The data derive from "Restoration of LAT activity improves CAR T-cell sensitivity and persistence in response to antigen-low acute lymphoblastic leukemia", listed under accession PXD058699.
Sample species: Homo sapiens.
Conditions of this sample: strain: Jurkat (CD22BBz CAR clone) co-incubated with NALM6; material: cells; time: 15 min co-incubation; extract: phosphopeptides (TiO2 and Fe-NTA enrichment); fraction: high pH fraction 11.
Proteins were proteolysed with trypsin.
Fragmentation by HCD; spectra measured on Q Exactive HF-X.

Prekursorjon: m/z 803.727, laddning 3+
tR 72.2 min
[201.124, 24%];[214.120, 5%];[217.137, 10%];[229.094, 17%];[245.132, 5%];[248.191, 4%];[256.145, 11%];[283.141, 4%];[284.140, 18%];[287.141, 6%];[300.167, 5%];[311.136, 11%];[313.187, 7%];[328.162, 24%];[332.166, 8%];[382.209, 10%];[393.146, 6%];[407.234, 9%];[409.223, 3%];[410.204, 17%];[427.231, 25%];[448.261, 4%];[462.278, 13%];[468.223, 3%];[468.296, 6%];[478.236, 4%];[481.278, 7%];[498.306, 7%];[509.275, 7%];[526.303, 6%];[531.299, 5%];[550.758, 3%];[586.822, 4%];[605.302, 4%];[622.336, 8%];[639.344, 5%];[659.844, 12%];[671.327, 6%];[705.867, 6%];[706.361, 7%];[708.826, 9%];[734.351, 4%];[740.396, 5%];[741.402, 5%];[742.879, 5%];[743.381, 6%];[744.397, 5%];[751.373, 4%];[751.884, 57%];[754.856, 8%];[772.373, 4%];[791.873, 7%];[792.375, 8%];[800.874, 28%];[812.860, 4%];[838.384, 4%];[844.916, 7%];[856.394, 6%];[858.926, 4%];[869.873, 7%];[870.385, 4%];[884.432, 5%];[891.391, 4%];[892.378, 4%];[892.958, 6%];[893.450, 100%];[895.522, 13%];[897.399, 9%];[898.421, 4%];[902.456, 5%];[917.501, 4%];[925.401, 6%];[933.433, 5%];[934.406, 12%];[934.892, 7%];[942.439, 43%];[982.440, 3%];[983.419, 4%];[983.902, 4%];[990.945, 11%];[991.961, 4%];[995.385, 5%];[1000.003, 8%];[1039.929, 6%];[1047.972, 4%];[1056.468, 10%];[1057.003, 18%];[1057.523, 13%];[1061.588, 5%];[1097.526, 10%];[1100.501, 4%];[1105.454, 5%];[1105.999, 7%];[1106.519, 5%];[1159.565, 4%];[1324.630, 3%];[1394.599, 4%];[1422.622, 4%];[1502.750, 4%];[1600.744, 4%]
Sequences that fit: {"VVNGGVPWPSPC[+57.0215]PS[+79.9663]PSSR[+6.0201]PPSR[+6.0201]": "90%"}
Modified residues: carbamidomethylation on C12, phosphorylation on S14, a heavy SILAC label on R18 and a heavy SILAC label on R22
Chemical formula: C89[13C]12H158N31O33PS
Theoretical neutral mass: 2408.1499 Da
Intensity explained: 55%
Bonds covered: 9 of 21
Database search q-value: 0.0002
Order not shown by the fragments: P7-W8, P9-S10, P11-C12, P13-S14, P15-R18, P19-R22
Fragment matches: internal VN = 214.120, internal NGG = 229.094, internal PW-CO = 256.145, internal PW = 284.140, b3 = 313.187, internal VNGG = 328.162, b5-H2O = 409.223, b5-NH3 = 410.204, b5 = 427.231, y8^2 = 448.261, y4 = 462.278, internal PWPS = 468.223, a6 = 498.306, b6-NH3 = 509.275, b6 = 526.303, y10-H3PO4^2 = 531.299, y12-H3PO4^2 = 659.844, y12^2 = 708.826, y14-H3PO4^2 = 751.884, y14-H2O^2 = 791.873, y14-H2O^2 iso1 = 792.375, y14^2 = 800.874, y15-H3PO4^2 = 844.916, y16-H3PO4^2 = 893.450, y8 = 895.522, y16-H2O^2 = 933.433, y16^2 = 942.439, y17^2 = 991.961, y19-H3PO4^2 = 1000.003, y10-H3PO4 = 1061.588, y20^2 = 1105.999, b21-NH3^2 = 1106.519, y10 = 1159.565, y14-H3PO4 = 1502.750, y14 = 1600.744